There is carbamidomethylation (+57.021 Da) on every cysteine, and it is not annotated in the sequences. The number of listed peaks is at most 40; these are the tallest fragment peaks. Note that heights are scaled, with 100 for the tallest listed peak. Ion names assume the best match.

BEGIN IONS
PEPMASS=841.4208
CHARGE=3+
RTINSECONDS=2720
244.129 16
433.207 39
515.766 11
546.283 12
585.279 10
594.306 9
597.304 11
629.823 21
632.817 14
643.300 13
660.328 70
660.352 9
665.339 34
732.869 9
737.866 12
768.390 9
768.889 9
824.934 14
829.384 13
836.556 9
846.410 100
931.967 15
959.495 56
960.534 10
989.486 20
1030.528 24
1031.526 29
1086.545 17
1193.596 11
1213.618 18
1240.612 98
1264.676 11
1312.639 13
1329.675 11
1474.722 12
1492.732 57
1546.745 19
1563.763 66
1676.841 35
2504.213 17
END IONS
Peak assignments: y3 = 433.207; y4 = 546.283; y5 = 660.328; y6 = 846.410; y7 = 959.495; y8 = 1030.528; y8++ = 515.766; y9 = 1193.596; y9++ = 597.304; y10++ = 632.817; b11 = 1086.545; b12++ = 594.306; b13++ = 629.823; b14 = 1329.675; b14++ = 665.339; b15 = 1492.732; b16 = 1563.763; b17 = 1676.841; b18++ = 931.967; y5-NH3 = 643.300; y6-NH3 = 829.384; b13-H2O = 1240.612; b14-NH3 = 1312.639; b15-H2O = 1474.722; b15-H2O++ = 737.866; b16-NH3 = 1546.745; internal TAA = 244.129; y8 iso1 = 1031.526
What it could be:
* KGVLVSNSDGETAAYALWNLEER (highly likely, 90%)
Modifications: none | Elemental formula: C110H172N30O38 | Monoisotopic mass: 2521.2449 Da | Matched intensity: 85% | Protein: Large ribosomal subunit assembly factor BipA (bipA, A0A0H3C6J8) | Taxon: Caulobacter vibrioides | Observed mass: 2521.241 Da

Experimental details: The sample under study is from Caulobacter vibrioides NA1000. Sample conditions: strain: NA1000; medium: PYE. Cleavage enzyme: trypsin. Analysis was carried out on timsTOF Pro.